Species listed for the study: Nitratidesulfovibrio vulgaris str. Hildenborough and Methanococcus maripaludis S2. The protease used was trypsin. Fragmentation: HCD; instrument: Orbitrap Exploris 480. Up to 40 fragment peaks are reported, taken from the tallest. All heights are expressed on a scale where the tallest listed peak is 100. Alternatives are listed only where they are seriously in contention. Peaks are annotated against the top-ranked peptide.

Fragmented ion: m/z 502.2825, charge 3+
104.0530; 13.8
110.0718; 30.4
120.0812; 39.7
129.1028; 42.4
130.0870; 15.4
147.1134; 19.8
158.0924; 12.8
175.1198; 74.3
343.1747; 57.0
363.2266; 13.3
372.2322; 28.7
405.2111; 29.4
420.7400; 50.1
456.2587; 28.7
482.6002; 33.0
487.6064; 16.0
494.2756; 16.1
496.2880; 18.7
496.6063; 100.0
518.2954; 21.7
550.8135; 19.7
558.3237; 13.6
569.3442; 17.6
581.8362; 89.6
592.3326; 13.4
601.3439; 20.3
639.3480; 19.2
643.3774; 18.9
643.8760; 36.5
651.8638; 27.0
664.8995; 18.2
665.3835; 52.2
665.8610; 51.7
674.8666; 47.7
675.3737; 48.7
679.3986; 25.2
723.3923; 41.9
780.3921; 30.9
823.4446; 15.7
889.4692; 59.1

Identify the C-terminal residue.
The residue is arginine (R).

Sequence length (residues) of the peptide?
The peptide is 12 residues long.

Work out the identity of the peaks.
m/z 496.6063: precursor-NH3^3+
m/z 581.8362: y_9^2+
m/z 175.1198: y_1
m/z 343.1747: b_3
m/z 665.8610: b_11^2+
m/z 420.7400: b_7^2+
m/z 675.3737: y_11^2+ isotope
m/z 674.8666: y_11^2+
m/z 120.0812: F immonium
m/z 780.3921: y_6
m/z 405.2111: y_3
m/z 456.2587: b_4
m/z 518.2954: y_4
m/z 601.3439: b_10^2+
m/z 550.8135: b_9^2+
m/z 639.3480: y_10^2+
m/z 569.3442: b_5
m/z 494.2756: b_8^2+
m/z 823.4446: b_7-NH3
m/z 592.3326: b_10-H2O^2+
m/z 363.2266: b_6^2+
m/z 158.0924: y_1-NH3

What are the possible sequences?
RADILRDFITER (confidence 99%)

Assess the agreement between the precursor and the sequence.
The mass error is +6.6 ppm, as the calculated m/z is 502.2792.

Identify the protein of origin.
Small ribosomal subunit protein bS18 (rpsR, Q72DH2, Nitratidesulfovibrio vulgaris), residues 28 to 39.

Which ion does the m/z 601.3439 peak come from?
Peak m/z 601.3439 -> b_10^2+: the first 10 residues (RADILRDFIT), charge 2+.